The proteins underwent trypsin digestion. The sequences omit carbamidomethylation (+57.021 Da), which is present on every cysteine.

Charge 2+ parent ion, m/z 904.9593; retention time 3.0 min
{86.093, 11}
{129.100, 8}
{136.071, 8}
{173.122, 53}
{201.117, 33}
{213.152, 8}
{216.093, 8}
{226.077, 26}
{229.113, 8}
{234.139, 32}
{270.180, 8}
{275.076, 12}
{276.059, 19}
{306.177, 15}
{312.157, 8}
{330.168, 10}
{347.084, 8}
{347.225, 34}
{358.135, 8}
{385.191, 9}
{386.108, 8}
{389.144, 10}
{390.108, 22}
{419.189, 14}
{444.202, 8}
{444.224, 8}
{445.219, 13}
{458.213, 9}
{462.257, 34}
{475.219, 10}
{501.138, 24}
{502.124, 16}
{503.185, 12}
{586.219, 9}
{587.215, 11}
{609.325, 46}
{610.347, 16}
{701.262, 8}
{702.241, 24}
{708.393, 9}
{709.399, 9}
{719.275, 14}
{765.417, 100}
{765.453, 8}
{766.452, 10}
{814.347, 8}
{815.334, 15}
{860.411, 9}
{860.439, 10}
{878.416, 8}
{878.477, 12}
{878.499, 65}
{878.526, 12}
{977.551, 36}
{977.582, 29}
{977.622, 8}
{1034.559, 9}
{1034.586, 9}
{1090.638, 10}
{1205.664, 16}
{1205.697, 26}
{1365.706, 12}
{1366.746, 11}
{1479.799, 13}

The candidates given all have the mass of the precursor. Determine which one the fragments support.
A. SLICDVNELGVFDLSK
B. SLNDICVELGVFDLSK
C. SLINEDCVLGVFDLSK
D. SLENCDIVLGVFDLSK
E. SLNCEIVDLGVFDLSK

SLENCDIVLGVFDLSK, option D. Per candidate, the matched b and y ions number 6 for A, 6 for B, 7 for C, 13 for D and 7 for E.

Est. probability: 99%
Peak assignments: y7 (765.417) | y8 (878.499) | y5 (609.325) | y4 (462.257) | y3 (347.225) | y9 (977.582) | b6-NH3 (702.241) | internal NCD (390.108) | y11 (1205.664) | b7-NH3 (815.334) | b6 (719.275) | y12 (1365.706) | b5-NH3 (587.215) | y10 (1090.638) | b3 (330.168) | y6 (708.393) | b5-H2O (586.219) | internal VLG (270.180) | b3-H2O (312.157) | b6-H2O (701.262) | b4 (444.202) | b7-H2O (814.347)